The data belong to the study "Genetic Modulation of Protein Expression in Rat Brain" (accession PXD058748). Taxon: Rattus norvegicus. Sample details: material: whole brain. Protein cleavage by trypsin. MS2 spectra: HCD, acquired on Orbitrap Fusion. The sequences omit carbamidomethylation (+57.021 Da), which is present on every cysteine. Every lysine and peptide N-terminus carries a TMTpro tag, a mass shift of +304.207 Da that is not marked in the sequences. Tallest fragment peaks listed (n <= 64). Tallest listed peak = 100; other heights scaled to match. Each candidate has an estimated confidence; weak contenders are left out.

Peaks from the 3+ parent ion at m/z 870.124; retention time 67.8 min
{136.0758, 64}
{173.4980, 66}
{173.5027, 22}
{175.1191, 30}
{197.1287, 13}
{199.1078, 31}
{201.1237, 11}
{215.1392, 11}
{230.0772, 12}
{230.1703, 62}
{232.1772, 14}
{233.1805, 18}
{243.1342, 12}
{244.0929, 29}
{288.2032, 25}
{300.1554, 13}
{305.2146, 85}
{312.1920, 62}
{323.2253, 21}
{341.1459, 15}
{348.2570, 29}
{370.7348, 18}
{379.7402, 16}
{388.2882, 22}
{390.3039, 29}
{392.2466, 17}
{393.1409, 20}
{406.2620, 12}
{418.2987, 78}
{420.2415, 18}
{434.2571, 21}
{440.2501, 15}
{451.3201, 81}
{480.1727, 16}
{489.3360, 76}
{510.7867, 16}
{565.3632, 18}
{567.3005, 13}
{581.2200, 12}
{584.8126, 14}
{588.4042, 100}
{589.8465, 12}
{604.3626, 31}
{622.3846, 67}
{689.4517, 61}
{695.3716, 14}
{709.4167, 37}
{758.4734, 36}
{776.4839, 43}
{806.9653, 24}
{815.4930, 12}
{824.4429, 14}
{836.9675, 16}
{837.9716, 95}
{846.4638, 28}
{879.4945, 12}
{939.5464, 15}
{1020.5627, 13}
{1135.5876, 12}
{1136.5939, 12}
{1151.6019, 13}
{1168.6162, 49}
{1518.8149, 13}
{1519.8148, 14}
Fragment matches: 136.08 is imm. Y; 201.12 is int. VT; 230.08 is int. ND; 244.09 is int. QD; 305.21 is cleaved tag; 390.30 is a1; 393.14 is int. YND; 418.30 is b1; 451.32 is y1; 480.17 is int. SYND; 489.34 is b2; 565.36 is y2; 588.40 is b3; 622.38 is y3; 689.45 is b4; 709.42 is y4; 758.47 is b5-H2O; 776.48 is b5; 824.44 is y5; 939.55 is b6; 1020.56 is y7-CH4SO; 1135.59 is y8-CH4SO; 1136.59 is y8-CH4SO 13C; 1168.62 is b8
Match: LAVTSYNDIQDLM(+15.99)DSGNK
Reliability: 90%
Molecular formula: C99[13C]14H184N24[15N]4O39S; Monoisotopic mass: 2607.3347 Da; Neutral mass: 2607.350 Da